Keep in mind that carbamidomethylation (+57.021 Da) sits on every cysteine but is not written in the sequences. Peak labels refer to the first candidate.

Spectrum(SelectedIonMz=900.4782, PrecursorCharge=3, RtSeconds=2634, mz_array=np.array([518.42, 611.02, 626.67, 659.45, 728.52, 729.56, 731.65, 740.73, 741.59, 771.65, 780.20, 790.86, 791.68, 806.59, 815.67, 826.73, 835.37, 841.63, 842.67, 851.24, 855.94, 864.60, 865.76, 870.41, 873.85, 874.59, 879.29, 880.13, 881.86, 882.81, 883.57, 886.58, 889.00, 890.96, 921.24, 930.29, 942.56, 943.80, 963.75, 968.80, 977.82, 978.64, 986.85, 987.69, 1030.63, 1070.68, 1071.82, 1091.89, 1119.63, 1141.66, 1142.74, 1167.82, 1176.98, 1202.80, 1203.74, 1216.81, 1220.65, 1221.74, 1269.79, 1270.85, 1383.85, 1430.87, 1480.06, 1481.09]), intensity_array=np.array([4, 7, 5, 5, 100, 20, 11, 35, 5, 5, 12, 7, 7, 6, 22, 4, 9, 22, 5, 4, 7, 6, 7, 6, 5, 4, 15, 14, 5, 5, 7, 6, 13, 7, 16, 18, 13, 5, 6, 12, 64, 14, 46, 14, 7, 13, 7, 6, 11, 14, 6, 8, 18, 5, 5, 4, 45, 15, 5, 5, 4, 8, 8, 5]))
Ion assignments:
y7 728.52
b18-H2O++ 977.82
b18++ 986.85
b11 1220.65
y14++ 740.73
b15++ 815.67
y8 841.63
y7 isotope 729.56
b17++ 930.29
b22++ 1176.98
b17-H2O++ 921.24
b16++ 879.29
b11 isotope 1221.74
y11 1141.66
y9 942.56
y10 1070.68
b14++ 780.20
b10 1119.63
y14-H2O++ 731.65
b13 1430.87
y14 1480.06
y10 isotope 1071.82
b9-H2O 1030.63
b11++ 611.02
y11 isotope 1142.74
y12 1269.79
y8 isotope 842.67
y12 isotope 1270.85
y14 isotope 1481.09
b12++ 659.45
y16++ 826.73
y5 518.42
Putative IDs:
  AINRMGFEEATPIQAQTIPLGLSNK, very high, 99%
Modified residues: none
Precursor mass error: +0.6 ppm
Explained intensity: 72%
Protein match: DEAD-box ATP-dependent RNA helicase CshA (cshA, P96614)
Organism: Bacillus subtilis
Stretches of unproven order: A1-E9, P19-L20, G21-L22, S23-K25

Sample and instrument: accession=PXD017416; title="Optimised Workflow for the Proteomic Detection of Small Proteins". Sample organism: Bacillus subtilis subsp. subtilis str. 168. Digest: trypsin. How were the ions fragmented? By CID. Fragments were measured at unit resolution, so match them within 0.5 m/z.